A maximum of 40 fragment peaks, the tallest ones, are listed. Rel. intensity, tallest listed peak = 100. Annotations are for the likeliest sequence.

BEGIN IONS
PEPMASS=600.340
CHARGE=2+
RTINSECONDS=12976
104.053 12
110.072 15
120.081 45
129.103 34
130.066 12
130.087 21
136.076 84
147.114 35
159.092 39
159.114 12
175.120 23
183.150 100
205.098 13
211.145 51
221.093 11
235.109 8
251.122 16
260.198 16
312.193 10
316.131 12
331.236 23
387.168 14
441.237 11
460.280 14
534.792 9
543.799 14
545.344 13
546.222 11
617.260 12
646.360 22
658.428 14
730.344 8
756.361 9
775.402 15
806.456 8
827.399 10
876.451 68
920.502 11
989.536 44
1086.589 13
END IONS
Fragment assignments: 147.114 [y_1 +K], 260.198 [y_2 +L], 331.236 [y_3 +A], 460.280 [y_4 +E], 646.360 [y_5 +W], 775.402 [y_6 +E], 876.451 [y_7 +T], 989.536 [y_8 +L], 1086.589 [y_9 +P], 543.799 [y_9²⁺], 211.145 [b_2 +LP], 129.103 [y_1-H2O], 130.087 [y_1-NH3], 534.792 [y_9-H2O²⁺], 183.150 [a_2], 312.193 [PLT internal], 316.131 [EW internal], 387.168 [WEA internal], 441.237 [PLTE internal], 546.222 [TEWE internal], 756.361 [PLTEWE internal], 159.092 [W immonium]
Putative peptide: LPLTEWEALK 0.99
Modifications: none | Elemental formula: C57H90N12O16 | Calculated mass: 1198.6598 Da | Share of listed intensity explained: 64% | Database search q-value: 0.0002 | Neutral mass: 1198.665 Da

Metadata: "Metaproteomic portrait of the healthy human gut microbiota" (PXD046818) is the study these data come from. Recorded for this sample: organism: human gut metagenome; material: feces; clinical group: healthy. The enzyme used for digestion was trypsin. Fragment spectra were generated by HCD and measured on orbitrap.